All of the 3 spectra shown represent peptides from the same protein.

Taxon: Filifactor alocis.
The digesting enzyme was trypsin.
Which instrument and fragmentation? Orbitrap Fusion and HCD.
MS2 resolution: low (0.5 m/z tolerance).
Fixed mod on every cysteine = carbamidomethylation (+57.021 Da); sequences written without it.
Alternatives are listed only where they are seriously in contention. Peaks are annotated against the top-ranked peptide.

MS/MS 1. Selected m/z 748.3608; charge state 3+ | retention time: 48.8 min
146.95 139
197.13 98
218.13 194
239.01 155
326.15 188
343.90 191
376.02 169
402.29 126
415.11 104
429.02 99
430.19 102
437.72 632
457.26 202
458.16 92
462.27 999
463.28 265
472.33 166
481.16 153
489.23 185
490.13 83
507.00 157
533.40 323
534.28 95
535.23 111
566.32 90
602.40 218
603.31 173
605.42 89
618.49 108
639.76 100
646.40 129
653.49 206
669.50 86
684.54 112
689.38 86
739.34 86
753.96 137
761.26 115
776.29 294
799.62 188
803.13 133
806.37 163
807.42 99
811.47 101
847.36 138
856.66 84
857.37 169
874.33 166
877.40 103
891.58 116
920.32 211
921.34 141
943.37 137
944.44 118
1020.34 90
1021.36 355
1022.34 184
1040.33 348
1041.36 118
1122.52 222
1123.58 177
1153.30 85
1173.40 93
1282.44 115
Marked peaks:
146.95 y1
218.13 y2
462.27 y4
533.40 y5
646.40 y6
806.37 y7
920.32 y8
1021.36 y9
1122.52 y10
1282.44 y11
239.01 b2
376.02 b3
489.23 b4
602.40 b5
689.38 b6
874.33 b8
437.72 b8++
799.62 b14++
891.58 b16++
857.37 b8-NH3
943.37 b9-H2O
653.49 b12-H2O++
1040.33 b19-H2O++ or b19-NH3++
463.28 y4 isotope
534.28 y5 isotope
807.42 y7 isotope
921.34 y8 isotope
1022.34 y9 isotope
1123.58 y10 isotope
Peptide matches:
* THHIISNASCTTNCLAPFAK (prob. 99%)

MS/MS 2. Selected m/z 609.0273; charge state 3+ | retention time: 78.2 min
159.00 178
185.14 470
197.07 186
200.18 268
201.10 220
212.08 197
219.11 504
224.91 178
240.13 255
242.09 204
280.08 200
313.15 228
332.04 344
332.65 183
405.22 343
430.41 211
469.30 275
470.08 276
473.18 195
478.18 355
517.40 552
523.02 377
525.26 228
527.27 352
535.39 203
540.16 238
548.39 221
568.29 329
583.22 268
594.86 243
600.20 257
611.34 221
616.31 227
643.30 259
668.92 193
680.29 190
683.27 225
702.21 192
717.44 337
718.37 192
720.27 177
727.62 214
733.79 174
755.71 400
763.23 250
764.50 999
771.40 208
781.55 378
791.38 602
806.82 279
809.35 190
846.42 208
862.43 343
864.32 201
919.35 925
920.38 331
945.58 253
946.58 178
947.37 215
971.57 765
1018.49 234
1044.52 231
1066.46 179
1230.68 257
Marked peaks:
517.40 y4
717.44 y6
945.58 y8
1044.52 y9
523.02 y9++
1230.68 y11
764.50 y14++
197.07 b2
781.55 b8
616.31 y5 or y11++
718.37 y6 isotope
946.58 y8 isotope
Peptide matches:
* VPTPTVSVVDLTVELKK (prob. 99%)

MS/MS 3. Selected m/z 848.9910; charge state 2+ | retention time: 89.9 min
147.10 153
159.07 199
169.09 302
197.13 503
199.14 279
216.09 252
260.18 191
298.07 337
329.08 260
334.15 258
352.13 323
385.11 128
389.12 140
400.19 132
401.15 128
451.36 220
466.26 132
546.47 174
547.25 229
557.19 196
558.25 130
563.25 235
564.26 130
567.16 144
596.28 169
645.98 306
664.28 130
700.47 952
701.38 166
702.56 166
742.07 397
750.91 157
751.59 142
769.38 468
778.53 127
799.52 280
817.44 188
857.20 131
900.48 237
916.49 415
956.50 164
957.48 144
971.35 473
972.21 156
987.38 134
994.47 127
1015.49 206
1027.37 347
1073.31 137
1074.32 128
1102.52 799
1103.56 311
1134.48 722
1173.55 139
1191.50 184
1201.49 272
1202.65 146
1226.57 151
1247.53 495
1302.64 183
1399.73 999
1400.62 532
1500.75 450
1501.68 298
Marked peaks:
147.10 y1
260.18 y2
389.12 y3
817.44 y7
916.49 y8
1015.49 y9
1102.52 y10
1201.49 y11
1302.64 y12
1399.73 y13
700.47 y13++
1500.75 y14
750.91 y14++
799.52 y15++
197.13 b2
298.07 b3
664.28 b7-H2O
1191.50 b12-H2O
169.09 a2
1103.56 y10 isotope
1202.65 y11 isotope
1400.62 y13 isotope
1501.68 y14 isotope
Peptide matches:
* VPTPTVSVVDLTVELK (prob. 99%)

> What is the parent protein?
Glyceraldehyde-3-phosphate dehydrogenase (gap, D6GSK9).

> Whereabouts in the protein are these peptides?
THHIISNASCTTNCLAPFAK (147-166), VPTPTVSVVDLTVELK (238-253), VPTPTVSVVDLTVELKK (238-254).

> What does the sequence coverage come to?
11% of the protein: 37 of 338 residues.